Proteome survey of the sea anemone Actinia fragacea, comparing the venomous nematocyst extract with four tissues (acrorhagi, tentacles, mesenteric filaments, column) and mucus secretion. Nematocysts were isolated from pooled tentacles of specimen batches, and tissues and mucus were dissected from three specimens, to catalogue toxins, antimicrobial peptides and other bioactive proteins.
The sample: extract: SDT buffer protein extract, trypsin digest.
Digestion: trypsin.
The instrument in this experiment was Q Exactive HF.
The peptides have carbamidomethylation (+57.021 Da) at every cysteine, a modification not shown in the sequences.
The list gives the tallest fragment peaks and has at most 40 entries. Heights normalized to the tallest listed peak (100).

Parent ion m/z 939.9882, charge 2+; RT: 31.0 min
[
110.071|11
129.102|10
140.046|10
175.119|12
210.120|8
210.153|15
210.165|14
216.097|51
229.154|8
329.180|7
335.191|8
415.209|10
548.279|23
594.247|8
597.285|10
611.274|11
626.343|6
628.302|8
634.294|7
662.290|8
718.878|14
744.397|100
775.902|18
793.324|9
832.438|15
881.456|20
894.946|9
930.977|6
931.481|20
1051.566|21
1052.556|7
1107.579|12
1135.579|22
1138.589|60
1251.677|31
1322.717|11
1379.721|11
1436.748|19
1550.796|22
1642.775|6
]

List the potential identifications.
TNINGGAISLGHPVGTSGAR
Confidence in the match: 99%
Next best: none

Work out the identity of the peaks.
110.071 -> Imm-H | 175.119 -> y(1) | 216.097 -> b(2) | 329.180 -> b(3) | 548.279 -> y(6) | 611.274 -> b(7)-NH3 | 626.343 -> y(13)^2 | 628.302 -> b(7) | 718.878 -> y(16)^2 | 744.397 -> y(8) | 775.902 -> y(17)^2 | 832.438 -> y(18)^2 | 881.456 -> y(9) | 930.977 -> prec-H2O^2 | 931.481 -> prec-NH3^2 | 1051.566 -> y(11) | 1107.579 -> a(12) | 1135.579 -> b(12) | 1138.589 -> y(12) | 1251.677 -> y(13) | 1322.717 -> y(14) | 1379.721 -> y(15) | 1436.748 -> y(16) | 1550.796 -> y(17)

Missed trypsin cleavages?
There are none.

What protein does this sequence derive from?
3-ketoacyl-CoA thiolase, mitochondrial-like (LOC116307168, A0A6P8J7X2, Actinia tenebrosa), residues 341 to 360.

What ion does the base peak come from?
m/z 744.397 is labelled y(8), which refers to the last 8 residues (PVGTSGAR), charge 1+.